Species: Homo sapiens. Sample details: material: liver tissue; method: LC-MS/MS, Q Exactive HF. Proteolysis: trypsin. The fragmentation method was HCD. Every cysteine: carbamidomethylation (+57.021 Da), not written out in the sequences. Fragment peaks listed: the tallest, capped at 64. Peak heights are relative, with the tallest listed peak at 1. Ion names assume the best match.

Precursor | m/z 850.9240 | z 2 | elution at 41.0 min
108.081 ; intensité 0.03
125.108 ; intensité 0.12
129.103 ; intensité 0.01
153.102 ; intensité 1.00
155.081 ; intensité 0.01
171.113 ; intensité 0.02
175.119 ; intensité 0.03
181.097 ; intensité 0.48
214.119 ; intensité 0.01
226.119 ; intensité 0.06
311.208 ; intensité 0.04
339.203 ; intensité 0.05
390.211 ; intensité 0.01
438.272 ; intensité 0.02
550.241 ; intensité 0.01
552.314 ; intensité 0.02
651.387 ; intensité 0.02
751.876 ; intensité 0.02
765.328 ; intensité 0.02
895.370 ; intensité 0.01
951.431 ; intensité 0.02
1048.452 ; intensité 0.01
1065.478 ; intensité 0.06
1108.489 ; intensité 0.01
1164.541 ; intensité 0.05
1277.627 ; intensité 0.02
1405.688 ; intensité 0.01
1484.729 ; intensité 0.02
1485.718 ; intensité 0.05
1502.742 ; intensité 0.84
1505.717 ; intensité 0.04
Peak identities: int. PG (155.081) | a(2) (171.113) | y(1) (175.119) | b(2)-H2O (181.097) | int. VN (214.119) | int. PGA (226.119) | int. PGAI (339.203) | y(3) (390.211) | int. PGAIV (438.272) | y(4) (550.241) | int. PGAIVN (552.314) | y(14)++ (751.876) | y(6) (765.328) | y(8) (951.431) | y(9)-NH3 (1048.452) | y(9) (1065.478) | y(10) (1164.541) | y(11) (1277.627) | y(13) (1405.688) | y(14)-H2O (1484.729) | y(14)-NH3 (1485.718) | y(14) (1502.742)
Possible sequences:
1. [Acetyl]-GVPGAIVNVSSQCSQR	secure
Modifications: acetylation on the N-terminus
Molecular formula: C69H117N23O25S
Calculated monoisotopic mass: 1699.8312 Da
Mass error: +1.3 ppm
Source protein: L-xylulose reductase (DCXR, Q7Z4W1)
Protein's organism: Homo sapiens
Neutral mass: 1699.833 Da